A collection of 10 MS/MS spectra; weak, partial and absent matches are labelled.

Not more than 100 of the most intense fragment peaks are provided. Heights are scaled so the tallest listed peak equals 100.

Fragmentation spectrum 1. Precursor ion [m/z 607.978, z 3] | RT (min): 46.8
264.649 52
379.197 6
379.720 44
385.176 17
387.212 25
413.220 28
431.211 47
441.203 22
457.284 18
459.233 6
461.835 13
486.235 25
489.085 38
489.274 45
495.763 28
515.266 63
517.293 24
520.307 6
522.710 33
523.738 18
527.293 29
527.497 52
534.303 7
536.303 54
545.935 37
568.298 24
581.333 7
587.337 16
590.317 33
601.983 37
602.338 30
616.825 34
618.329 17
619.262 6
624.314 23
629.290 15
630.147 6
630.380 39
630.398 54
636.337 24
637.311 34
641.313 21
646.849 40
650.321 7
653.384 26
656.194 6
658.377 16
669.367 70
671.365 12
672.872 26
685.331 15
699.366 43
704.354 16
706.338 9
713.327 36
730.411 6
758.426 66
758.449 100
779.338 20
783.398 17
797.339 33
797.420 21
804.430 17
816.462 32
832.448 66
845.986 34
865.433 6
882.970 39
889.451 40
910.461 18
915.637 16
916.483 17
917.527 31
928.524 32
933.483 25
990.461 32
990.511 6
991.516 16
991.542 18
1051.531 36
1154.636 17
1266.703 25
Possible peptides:
* GKADSPIYTMQIC(+57.02)IPK (good, 90%)
Modifications: carbamidomethylation on C13
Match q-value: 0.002
Ion assignments:
669.367,b7
758.426,y6
379.720,y6²⁺
889.451,y7
630.380,y5
882.970,y15²⁺
601.983,p-H2O³⁺
495.763,y8²⁺
933.483,b9
517.293,y4
568.298,y9-H2O²⁺
441.203,b5-H2O
783.398,y13²⁺
459.233,b5
990.511,y8

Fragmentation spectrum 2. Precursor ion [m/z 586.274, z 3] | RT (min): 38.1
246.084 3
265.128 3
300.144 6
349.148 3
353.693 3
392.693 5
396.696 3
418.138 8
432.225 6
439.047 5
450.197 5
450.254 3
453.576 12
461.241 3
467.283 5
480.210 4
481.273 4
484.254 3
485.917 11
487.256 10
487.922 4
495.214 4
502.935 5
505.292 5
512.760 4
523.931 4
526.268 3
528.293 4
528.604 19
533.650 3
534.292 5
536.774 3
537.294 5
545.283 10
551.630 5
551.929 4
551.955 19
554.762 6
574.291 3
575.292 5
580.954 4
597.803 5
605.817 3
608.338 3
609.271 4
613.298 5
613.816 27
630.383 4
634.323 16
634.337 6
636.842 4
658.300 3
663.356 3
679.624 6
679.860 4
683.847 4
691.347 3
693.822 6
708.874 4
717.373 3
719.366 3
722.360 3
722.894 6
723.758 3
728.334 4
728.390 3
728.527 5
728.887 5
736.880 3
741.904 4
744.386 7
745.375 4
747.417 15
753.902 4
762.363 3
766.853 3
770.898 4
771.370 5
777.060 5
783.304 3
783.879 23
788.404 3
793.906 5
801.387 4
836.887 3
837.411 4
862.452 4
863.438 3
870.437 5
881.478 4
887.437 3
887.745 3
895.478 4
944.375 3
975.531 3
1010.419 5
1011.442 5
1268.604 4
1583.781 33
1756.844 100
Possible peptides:
* (+42.01)-MEDIHNLDIEKSDR (good, 90%)
Modifications: acetylation on the N-terminus
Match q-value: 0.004
Ion assignments:
1756.844,p
1583.781,y13
613.816,y10²⁺
783.879,y13-NH3²⁺
634.323,y5
747.417,y6
545.283,y9²⁺
418.138,b3
536.774,y9-NH3²⁺
719.366,y12-NH3²⁺
975.531,y8

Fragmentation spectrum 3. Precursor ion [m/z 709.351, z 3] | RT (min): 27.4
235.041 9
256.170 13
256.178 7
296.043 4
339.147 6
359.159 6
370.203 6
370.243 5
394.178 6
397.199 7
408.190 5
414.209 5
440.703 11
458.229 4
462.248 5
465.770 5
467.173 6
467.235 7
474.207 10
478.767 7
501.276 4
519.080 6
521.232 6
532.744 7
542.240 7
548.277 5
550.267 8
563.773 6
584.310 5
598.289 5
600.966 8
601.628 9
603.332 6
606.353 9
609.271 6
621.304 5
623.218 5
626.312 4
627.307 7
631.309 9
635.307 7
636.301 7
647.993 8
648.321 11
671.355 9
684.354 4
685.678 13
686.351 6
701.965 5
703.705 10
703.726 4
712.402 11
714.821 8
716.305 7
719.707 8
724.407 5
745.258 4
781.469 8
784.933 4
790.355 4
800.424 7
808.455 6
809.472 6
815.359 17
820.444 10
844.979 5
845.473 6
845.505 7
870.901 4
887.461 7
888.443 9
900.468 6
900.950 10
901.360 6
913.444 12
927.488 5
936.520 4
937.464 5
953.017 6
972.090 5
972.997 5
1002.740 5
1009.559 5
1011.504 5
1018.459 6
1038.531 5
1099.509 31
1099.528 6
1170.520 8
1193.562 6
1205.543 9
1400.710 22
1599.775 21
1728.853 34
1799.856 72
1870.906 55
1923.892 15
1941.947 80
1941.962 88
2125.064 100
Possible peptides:
* AIAAAEAEKTAPDNFYC(+57.02)KR (good, 90%)
Modifications: carbamidomethylation on C17
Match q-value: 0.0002
Ion assignments:
1941.947,y17
1799.856,y15
1870.906,y16
1099.509,y8
1599.775,y13
1923.892,y17-H2O
685.678,y18³⁺
256.170,b3
550.267,y8²⁺
636.301,y10²⁺
478.767,b10²⁺
627.307,y10-H2O²⁺
1009.559,b11-H2O
458.229,internal EAEK
626.312,y4

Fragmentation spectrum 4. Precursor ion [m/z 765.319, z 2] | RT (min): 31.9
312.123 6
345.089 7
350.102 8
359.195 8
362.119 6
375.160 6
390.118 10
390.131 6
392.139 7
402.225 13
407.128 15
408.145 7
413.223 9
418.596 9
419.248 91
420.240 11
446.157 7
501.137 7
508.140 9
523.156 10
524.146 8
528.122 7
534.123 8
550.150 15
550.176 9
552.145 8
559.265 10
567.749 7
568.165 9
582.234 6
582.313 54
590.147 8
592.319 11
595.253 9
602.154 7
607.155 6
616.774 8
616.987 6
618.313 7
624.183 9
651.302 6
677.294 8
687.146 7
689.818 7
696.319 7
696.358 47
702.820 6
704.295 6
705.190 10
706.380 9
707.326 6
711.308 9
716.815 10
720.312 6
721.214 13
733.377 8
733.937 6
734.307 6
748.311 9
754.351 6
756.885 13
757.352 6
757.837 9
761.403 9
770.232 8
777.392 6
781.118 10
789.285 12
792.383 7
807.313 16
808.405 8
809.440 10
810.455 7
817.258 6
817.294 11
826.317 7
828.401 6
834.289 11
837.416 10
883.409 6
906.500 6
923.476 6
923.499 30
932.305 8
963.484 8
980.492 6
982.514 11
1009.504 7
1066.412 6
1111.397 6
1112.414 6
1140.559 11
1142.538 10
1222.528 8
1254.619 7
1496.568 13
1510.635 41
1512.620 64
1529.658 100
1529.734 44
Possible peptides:
* C(+57.02)DNC(+57.02)GNINYPFR (firm, 99%)
Modifications: carbamidomethylation on C1 and carbamidomethylation on C4
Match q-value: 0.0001
Ion assignments:
419.248,y3
582.313,y4
696.358,y5
550.150,b4
721.214,b6
834.289,b7
809.440,y6
390.118,b3
590.147,b5-NH3
963.484,y8-NH3
607.155,b5
817.258,b7-NH3
362.119,a3
923.476,y7
980.492,y8
1111.397,b9

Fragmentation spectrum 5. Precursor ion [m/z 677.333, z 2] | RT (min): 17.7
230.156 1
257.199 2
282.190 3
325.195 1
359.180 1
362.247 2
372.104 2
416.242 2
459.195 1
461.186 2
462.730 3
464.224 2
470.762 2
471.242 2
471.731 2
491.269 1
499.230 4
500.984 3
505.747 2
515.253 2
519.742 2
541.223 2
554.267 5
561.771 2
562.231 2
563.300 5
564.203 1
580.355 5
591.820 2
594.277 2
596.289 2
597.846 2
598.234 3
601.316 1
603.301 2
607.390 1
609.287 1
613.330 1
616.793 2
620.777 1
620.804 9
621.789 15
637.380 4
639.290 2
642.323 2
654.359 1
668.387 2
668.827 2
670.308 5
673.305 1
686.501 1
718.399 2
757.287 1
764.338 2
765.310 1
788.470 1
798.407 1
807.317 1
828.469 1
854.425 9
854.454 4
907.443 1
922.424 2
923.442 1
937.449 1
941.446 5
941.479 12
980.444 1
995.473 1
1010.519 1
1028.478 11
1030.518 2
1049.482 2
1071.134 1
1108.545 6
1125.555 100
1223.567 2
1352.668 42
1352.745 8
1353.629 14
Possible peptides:
* LDPSSGC(+57.02)GFASKK (firm, 99%)
Modifications: carbamidomethylation on C7
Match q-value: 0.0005
Ion assignments:
1125.555,y11
1028.478,y10
854.425,y8
554.267,y11-H2O²⁺
941.446,y9
580.355,y5
637.380,y6
362.247,y3
505.747,y10-H2O²⁺
668.827,p-NH3²⁺
471.242,y9²⁺
257.199,y2-H2O
1223.567,y12-NH3
923.442,y9-H2O
620.777,y12²⁺

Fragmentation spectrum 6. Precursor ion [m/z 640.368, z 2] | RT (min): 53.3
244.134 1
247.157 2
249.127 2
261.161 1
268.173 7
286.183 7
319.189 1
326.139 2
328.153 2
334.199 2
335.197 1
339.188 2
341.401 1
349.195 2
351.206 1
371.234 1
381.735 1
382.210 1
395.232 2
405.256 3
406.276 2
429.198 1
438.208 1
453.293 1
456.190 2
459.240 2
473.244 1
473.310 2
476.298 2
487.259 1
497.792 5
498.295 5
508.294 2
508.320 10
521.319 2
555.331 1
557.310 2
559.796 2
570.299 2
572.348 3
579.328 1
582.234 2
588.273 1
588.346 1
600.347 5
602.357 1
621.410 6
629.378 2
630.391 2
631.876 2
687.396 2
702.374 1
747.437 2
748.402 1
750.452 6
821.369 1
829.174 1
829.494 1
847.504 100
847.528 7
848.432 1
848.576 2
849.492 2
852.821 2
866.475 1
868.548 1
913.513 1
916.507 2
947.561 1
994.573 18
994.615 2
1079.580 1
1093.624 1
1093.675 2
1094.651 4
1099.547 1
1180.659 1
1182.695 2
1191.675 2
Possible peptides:
* VSVFPEIIFTK (firm, 99%)
Modifications: none
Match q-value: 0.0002
Ion assignments:
847.504,y7
994.573,y8
508.320,y4
268.173,b3-H2O
286.183,b3
750.452,y6
621.410,y5
600.347,internal PEIIF
498.295,y8²⁺ M+1
497.792,y8²⁺
395.232,y3
249.127,internal FT
631.876,p-NH3²⁺
261.161,internal IF
1093.624,y9
1180.659,y10
829.494,y7-H2O
487.259,internal FPEI
473.244,internal VFPE

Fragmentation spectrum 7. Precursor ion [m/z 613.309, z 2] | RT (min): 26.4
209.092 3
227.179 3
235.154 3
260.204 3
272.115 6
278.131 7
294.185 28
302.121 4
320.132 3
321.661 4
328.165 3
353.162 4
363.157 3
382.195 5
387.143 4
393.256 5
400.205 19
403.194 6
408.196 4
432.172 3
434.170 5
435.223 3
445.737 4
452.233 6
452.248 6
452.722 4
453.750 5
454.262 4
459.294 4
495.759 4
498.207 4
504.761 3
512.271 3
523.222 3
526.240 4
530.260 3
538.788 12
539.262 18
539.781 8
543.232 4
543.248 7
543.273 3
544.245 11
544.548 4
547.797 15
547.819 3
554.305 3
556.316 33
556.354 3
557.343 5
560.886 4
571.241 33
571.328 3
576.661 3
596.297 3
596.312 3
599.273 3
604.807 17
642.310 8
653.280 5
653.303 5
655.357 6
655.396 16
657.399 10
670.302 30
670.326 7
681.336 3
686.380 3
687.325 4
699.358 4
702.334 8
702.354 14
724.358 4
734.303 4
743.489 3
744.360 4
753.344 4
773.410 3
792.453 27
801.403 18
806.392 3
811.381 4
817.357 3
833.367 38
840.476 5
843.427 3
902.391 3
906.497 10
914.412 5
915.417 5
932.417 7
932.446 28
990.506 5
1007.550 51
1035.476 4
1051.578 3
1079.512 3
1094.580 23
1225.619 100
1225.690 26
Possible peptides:
* MSTNHVYVFK (firm, 99%)
Modifications: none
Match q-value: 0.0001
Ion assignments:
1225.619,p
1007.550,y8
833.367,b7
556.316,y4
571.241,b5
670.302,b6
932.446,b8
294.185,y2
792.453,y6
1094.580,y9
400.205,internal HVY
604.807,p-NH3²⁺
655.396,y5
547.797,y9²⁺
538.788,y9-H2O²⁺
906.497,y7
642.310,a6
452.233,internal TNHV
653.280,b6-NH3
393.256,y3
915.417,b8-NH3
434.170,b4
914.412,b8-H2O
990.506,y8-NH3
453.750,y7²⁺
495.759,y8-NH3²⁺
302.121,b3-H2O
353.162,internal TNH
1079.512,b9
320.132,b3

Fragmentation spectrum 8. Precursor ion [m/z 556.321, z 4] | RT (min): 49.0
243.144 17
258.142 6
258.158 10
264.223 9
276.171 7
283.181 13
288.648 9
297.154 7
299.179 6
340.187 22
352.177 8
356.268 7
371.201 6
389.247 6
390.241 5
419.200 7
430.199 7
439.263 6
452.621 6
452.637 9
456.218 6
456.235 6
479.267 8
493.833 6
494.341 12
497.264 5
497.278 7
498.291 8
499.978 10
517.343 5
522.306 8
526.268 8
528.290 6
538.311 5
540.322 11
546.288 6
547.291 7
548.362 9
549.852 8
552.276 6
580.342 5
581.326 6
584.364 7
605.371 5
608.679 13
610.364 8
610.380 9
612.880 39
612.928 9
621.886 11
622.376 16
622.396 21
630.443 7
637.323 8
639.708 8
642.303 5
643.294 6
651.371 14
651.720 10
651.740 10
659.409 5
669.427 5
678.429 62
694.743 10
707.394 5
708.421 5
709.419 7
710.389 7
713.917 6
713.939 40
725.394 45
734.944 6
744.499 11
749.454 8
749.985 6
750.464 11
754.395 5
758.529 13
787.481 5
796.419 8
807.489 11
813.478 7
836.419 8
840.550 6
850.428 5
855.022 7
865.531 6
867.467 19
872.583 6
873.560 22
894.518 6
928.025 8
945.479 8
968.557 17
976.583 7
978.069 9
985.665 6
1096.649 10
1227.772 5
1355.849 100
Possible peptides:
* AAKPEIDAAIEQLNKLKLEK (firm, 99%)
Modifications: none
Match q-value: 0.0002
Ion assignments:
1355.849,y11
678.429,y11²⁺
725.394,b7
713.939,y12²⁺
612.880,y10-H2O²⁺
867.467,b9
651.371,y17³⁺
758.529,y6
621.886,y10²⁺
499.978,y13³⁺
548.362,y9-H2O²⁺
796.419,b8
479.267,b5-H2O
610.364,b6
749.454,y13²⁺
928.025,y16²⁺
976.583,y17²⁺
497.278,b5
855.022,y15-NH3²⁺
546.288,b11-H2O²⁺
389.247,y3
258.142,y2-H2O
872.583,y7
452.621,y11³⁺
985.665,y8
669.427,y11-H2O²⁺
850.428,b9-NH3
517.343,y4
538.311,y14³⁺
707.394,b7-H2O

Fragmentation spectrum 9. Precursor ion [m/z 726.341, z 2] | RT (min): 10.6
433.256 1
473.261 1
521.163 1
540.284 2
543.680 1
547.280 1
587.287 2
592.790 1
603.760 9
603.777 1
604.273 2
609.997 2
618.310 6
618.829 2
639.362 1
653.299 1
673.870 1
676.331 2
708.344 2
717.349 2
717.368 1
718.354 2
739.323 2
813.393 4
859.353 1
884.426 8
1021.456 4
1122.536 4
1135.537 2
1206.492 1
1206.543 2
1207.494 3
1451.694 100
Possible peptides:
* SELTHAHEDADVK (firm, 99%)
Modifications: none
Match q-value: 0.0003
Ion assignments:
1451.694,p
603.760,b11²⁺
884.426,y8
618.310,y11²⁺
1122.536,y10
1021.456,y9
813.393,y7
676.331,y6
717.349,p-H2O²⁺
653.299,b12²⁺
1206.492,b11
547.280,y5

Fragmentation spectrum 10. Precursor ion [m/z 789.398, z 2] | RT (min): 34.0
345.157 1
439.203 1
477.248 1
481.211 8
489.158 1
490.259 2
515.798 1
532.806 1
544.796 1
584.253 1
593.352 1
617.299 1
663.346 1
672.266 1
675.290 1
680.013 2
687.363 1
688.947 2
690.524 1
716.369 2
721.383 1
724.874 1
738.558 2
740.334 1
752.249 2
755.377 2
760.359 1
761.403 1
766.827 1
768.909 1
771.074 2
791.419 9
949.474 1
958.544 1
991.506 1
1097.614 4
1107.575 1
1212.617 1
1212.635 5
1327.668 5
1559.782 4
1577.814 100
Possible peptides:
* HIDDPLQESAPSIR (tentative, 60%)
Ion assignments:
481.211,b4
1327.668,y12
1097.614,y10
1212.617,y11

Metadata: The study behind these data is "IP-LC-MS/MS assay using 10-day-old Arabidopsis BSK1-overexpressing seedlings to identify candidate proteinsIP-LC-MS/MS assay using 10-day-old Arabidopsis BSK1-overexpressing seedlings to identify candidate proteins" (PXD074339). Organism of origin: Arabidopsis thaliana. Sample conditions: material: seedlings; time: 10 days; extract: anti-GFP immunoprecipitation. Digestion: trypsin. Tandem mass spectra were obtained on timsTOF Pro by means of CID fragmentation.